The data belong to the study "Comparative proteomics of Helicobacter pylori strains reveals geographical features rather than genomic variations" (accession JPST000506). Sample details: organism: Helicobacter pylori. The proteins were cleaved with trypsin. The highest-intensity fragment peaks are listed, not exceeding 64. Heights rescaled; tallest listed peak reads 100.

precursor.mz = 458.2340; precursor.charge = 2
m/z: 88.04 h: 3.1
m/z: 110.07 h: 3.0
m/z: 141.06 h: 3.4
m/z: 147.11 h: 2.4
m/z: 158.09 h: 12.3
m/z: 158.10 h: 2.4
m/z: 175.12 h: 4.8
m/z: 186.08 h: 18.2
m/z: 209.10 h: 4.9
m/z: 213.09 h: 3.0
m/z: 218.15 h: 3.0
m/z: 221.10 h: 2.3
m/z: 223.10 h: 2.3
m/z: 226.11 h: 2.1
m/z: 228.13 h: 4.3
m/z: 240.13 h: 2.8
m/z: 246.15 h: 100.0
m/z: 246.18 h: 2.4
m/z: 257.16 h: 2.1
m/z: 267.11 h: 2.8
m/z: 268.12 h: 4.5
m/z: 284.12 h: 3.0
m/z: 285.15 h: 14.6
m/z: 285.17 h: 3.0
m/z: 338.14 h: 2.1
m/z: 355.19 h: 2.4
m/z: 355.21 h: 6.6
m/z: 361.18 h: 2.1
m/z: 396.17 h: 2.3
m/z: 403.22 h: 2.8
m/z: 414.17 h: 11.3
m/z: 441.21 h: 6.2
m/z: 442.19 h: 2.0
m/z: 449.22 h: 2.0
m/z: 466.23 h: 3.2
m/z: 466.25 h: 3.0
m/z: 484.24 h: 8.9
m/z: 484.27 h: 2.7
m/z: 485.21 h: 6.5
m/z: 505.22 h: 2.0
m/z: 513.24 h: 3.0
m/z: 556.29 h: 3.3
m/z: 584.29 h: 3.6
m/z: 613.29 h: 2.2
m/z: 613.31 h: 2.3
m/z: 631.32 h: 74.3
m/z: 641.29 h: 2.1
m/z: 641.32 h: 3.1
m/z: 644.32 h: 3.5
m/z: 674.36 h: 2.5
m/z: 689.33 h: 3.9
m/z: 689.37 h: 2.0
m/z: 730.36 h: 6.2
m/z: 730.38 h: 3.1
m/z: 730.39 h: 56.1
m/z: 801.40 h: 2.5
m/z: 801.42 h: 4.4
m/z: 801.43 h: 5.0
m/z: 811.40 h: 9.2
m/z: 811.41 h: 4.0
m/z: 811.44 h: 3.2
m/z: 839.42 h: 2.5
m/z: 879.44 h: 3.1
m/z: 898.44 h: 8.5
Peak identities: y3 (355.21), y4 (484.24), y5 (631.32), y6 (730.39), y7 (801.42), b3 (285.15), y4-H2O (466.23), y5-H2O (613.31), a3 (257.16), FEH internal (414.17), FEHA internal (485.21), imm. H (110.07)
Candidate: NAVFEHAK
Estimated confidence: almost certain
Chemical formula: C41H62N12O12 | Precursor mass error: -8.3 ppm | Intensity explained: 40% | Stretches of unproven order: H6-K8